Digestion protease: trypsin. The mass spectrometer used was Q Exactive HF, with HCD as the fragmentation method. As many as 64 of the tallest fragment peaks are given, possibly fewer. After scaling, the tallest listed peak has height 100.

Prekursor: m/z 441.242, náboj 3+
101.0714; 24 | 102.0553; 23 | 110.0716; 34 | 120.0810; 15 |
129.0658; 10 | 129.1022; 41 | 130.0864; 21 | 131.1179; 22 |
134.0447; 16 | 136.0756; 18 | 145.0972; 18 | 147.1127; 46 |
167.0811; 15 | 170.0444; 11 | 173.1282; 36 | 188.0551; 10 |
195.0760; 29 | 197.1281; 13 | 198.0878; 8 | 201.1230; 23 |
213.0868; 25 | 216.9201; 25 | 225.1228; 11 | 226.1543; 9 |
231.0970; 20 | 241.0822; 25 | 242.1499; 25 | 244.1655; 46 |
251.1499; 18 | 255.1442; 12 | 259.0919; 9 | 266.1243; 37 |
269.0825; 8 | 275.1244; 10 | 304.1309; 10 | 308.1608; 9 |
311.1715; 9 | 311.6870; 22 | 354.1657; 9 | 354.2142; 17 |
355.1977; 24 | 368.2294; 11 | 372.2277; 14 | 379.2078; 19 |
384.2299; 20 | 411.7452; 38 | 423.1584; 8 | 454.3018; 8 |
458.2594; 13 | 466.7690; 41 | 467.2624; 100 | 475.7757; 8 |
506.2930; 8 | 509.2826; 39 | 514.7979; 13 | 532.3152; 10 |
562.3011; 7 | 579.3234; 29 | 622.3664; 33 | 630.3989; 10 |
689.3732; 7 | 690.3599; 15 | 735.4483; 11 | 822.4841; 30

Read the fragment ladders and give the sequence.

Since the precursor at m/z 441.242 has charge 3+, its neutral mass is 1320.704 Da.

y-ion series, C-terminus onward, starting at 19.018 (water plus a proton):
y1 147.1127: +128.0949 = K
y2 244.1655: +97.0528 = P
y3 372.2277: +128.0622 = Q
y4 509.2826: +137.0549 = H
y5 622.3664: +113.0838 = L/I
y6 735.4483: +113.0819 = L/I
y7 822.4841: +87.0358 = S
Interval from the last y ion to the full peptide (MH+): 499.23 = an unread stretch

Reading, N- to C-terminus: <499.23>SLLHQPK (unresolved stretches are given as masses). L stands for leucine or isoleucine, which have the same mass.

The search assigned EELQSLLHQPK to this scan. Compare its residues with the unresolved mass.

EELQ weighs 499.228, for the gap of 499.23.
Calculated mass 1320.704 Da; observed 1320.704 Da.

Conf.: 99%
Fragment assignments: [(147.11, "y1 +K"), (244.17, "y2 +P"), (372.23, "y3 +Q"), (509.28, "y4 +H"), (255.14, "y4++"), (622.37, "y5 +L"), (311.69, "y5++"), (735.45, "y6 +L"), (368.23, "y6++"), (822.48, "y7 +S"), (411.75, "y7++"), (475.78, "y8++ +Q"), (532.32, "y9++ +L"), (259.09, "b2 +EE"), (129.10, "y1-H2O"), (130.09, "y1-NH3"), (226.15, "y2-H2O"), (354.21, "y3-H2O"), (355.20, "y3-NH3"), (466.77, "y8-H2O++"), (467.26, "y8-NH3++"), (241.08, "b2-H2O"), (354.17, "b3-H2O"), (102.06, "a1"), (231.10, "a2"), (173.13, "int SL-CO"), (201.12, "int SL"), (242.15, "int LQ"), (251.15, "int LH"), (266.12, "int HQ"), (379.21, "int LHQ"), (101.07, "Imm-Q"), (110.07, "Imm-H")]